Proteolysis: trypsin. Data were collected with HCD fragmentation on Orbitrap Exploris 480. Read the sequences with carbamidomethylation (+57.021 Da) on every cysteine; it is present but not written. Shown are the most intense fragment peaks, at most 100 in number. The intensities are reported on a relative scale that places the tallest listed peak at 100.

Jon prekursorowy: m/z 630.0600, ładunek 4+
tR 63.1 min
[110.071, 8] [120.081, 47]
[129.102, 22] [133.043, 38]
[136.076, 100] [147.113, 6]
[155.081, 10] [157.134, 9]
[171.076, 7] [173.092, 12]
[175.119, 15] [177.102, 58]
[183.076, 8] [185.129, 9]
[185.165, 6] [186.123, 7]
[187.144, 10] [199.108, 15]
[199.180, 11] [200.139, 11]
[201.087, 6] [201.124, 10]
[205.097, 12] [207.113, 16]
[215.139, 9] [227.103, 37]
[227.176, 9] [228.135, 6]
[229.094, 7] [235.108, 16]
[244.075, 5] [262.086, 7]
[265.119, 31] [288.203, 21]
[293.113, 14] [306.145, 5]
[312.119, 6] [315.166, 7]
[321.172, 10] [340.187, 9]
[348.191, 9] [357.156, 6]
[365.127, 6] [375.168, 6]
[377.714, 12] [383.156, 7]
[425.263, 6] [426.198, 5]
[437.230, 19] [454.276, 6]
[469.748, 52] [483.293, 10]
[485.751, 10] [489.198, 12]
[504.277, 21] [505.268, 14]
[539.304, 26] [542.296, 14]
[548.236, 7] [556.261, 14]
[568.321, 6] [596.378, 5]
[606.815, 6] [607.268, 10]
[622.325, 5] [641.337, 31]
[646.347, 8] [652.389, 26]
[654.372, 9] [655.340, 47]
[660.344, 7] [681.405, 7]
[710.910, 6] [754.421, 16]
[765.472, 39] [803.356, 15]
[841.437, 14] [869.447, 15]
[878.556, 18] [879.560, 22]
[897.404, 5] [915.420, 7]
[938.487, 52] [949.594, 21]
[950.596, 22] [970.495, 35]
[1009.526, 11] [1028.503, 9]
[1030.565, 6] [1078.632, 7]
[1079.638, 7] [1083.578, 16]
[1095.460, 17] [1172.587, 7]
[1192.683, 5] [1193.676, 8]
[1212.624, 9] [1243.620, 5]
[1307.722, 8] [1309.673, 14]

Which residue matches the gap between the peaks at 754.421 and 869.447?
Gap 115.026: aspartate (D), residue mass 115.027.

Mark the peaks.
110.071 -> imm(H), 120.081 -> imm(F), 136.076 -> imm(Y), 175.119 -> y1, 265.119 -> a2, 288.203 -> y2, 293.113 -> b2, 315.166 -> internal EGK, 321.172 -> y5 2+, 340.187 -> internal LPE, 377.714 -> y6 2+, 426.198 -> b7 2+, 437.230 -> y11 3+, 485.751 -> y8 2+, 489.198 -> internal PFED, 504.277 -> y4, 542.296 -> y9 2+, 548.236 -> b9 2+, 556.261 -> internal PEITD, 606.815 -> y10 2+, 607.268 -> b5, 641.337 -> y5, 655.340 -> y11 2+, 754.421 -> y6, 869.447 -> y7, 970.495 -> y8, 1083.578 -> y9, 1095.460 -> b9, 1212.624 -> y10, 1309.673 -> y11

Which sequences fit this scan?
YEGKEPFEDLPEITDIHSEIR 0.99
Probable second peptide in the scan: GFCTLNNEAILINHLR [z=3] - 205.097 -> b2, 365.127 -> b3, 425.263 -> y3, 539.304 -> y4, 652.389 -> y5, 765.472 -> y6, 878.556 -> y7, 949.594 -> y8, 1078.632 -> y9, 1192.683 -> y10